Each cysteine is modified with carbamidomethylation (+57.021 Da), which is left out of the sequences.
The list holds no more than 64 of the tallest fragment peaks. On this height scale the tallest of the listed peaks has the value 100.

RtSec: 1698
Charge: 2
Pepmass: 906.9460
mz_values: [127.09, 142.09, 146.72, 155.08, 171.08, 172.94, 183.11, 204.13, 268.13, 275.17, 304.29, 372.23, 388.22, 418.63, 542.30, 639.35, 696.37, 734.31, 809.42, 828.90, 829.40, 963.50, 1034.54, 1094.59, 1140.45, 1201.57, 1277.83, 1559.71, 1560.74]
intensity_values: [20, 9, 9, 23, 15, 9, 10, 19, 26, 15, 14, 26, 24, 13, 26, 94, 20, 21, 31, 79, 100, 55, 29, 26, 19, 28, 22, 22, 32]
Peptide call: VGPP[+15.9949]GPSGNAGPP[+15.9949]GPP[+15.9949]GPAGK
Match probability: 60%
Measured neutral mass: 1811.877 Da
What each peak is: {"127.09": "int(GP-CO)", "155.08": "int(GP)", "171.08": "int(P[+15.9949]G)", "204.13": "y2", "268.13": "int(GPP[+15.9949])", "275.17": "y3", "372.23": "y4", "542.30": "y6", "639.35": "y7", "696.37": "y8", "809.42": "y9", "828.90": "y19 2+", "963.50": "y11", "1034.54": "y12"}

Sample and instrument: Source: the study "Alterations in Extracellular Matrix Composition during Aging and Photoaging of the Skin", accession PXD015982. Organism of origin: Homo sapiens. Sample details: material: skin, inner arm (sun-protected); extract: insoluble ECM fraction (CNBr digest). The protease used was trypsin. How were the spectra acquired? On LTQ Orbitrap Velos, using HCD.